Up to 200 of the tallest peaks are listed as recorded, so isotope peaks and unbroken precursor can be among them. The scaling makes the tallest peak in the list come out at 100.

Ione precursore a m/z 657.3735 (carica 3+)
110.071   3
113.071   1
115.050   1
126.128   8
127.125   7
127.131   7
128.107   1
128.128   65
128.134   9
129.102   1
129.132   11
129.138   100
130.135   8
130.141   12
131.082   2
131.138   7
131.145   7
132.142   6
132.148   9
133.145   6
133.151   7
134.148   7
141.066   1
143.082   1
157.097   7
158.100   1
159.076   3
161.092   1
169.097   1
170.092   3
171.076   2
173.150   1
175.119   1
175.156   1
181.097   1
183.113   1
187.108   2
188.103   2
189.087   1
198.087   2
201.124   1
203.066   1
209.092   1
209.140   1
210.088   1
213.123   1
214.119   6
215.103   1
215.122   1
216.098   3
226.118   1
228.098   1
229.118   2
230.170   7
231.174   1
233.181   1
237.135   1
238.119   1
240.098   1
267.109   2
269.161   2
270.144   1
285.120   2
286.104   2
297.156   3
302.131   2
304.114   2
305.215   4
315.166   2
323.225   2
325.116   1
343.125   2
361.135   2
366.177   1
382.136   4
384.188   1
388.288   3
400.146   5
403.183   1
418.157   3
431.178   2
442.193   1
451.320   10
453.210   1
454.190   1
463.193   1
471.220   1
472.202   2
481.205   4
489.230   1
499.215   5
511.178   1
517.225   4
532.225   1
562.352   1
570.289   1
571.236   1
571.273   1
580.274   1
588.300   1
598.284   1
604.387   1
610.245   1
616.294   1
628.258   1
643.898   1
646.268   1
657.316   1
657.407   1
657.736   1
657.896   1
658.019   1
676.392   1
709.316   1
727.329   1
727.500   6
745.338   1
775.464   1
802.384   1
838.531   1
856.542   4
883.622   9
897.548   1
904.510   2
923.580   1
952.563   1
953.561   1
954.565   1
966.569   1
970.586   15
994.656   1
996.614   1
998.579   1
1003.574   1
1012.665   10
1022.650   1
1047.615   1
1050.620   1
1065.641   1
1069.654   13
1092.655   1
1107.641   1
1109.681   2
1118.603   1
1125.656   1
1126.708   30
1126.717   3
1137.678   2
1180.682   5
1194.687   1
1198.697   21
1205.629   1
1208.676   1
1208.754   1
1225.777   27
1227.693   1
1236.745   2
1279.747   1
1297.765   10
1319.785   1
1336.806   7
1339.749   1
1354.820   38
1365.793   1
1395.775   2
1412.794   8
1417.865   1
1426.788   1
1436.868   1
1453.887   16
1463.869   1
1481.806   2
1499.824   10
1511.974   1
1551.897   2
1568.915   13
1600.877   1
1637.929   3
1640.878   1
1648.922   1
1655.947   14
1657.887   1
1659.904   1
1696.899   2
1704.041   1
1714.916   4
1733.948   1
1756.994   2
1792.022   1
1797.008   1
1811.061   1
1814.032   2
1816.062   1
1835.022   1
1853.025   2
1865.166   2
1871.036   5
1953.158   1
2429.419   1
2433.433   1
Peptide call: VGGTSDVEVNEK[TMTpro]K[TMTpro] (99%)
Modified residues: a TMTpro tag on K12 and a TMTpro tag on K13
Elemental formula: C72[13C]14H146N18[15N]4O29
Precursor mass error: +0.5 ppm
Matched intensity: 70%
Cleavages seen: 12 of 12
Protein match: 60 kDa heat shock protein, mitochondrial (Hspd1, P63039)
Species: Rattus norvegicus
Measured neutral mass: 1969.099 Da
Order taken from the database: none
Annotation: 129.138 reporter; 128.128 reporter; 1354.820 y6; 1126.708 y4; 1225.777 y5; 1453.887 y7; 1655.947 y9; 1568.915 y8; 130.141 reporter; 129.132 reporter; 1012.665 y3; 451.320 y1; 883.622 y2; 128.134 reporter; 132.148 reporter; 126.128 reporter; 130.135 reporter; 127.131 reporter; 127.125 reporter; 1336.806 y6-H2O; 157.097 b2; 131.145 reporter; 131.138 reporter; 134.148 reporter; 133.151 reporter; 133.145 reporter; 132.142 reporter; 214.119 b3; 1871.036 y12; 499.215 b6-H2O; 305.215 cleaved tag; 517.225 b6; 216.098 int(GGT); 1637.929 y9-H2O; 297.156 b4-H2O; 159.076 int(GT); 131.082 int(GT-CO); 304.114 int(TSD); 315.166 b4; 361.135 int(GTSD); 198.087 int(GGT-H2O); 1756.994 y10; 1853.025 y12-H2O; 171.076 int(TS-H2O); 472.202 int(EVNE); 286.104 int(TSD-H2O); 229.118 int(VE); 1551.897 y8-NH3; 431.178 int(SDVE); 187.108 int(DV-CO); 1109.681 y4-NH3; 727.329 b8-H2O; 384.188 b5-H2O; 598.284 b7-H2O; 994.656 y3-H2O; 1436.868 y7-NH3; 489.230 a6; 745.338 b8; 215.103 int(DV); 1208.754 y5-NH3; 588.300 a7; 201.124 int(VE-CO); 676.392 int(NEK[TMTpro]); 775.464 int(VNEK[TMTpro]); 203.066 int(SD); 616.294 b7; 115.050 int(GG); 141.066 int(GT-H2O); 403.183 int(TSDV); 215.122 b3 isotope; 604.387 y5-H2O++; 158.100 b2 isotope; 189.087 int(TS); 562.352 int(EK[TMTpro]); 161.092 int(TS-CO)

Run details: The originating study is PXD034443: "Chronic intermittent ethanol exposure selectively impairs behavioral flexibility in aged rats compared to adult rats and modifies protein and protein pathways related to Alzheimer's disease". Sample from Rattus norvegicus. The sample: material: hippocampus; time: young adult (8 weeks old at start); tmt mix: ethanol gavage and water gavage rats; fraction: 16. Proteins were digested with trypsin. Data were collected on Q Exactive HF.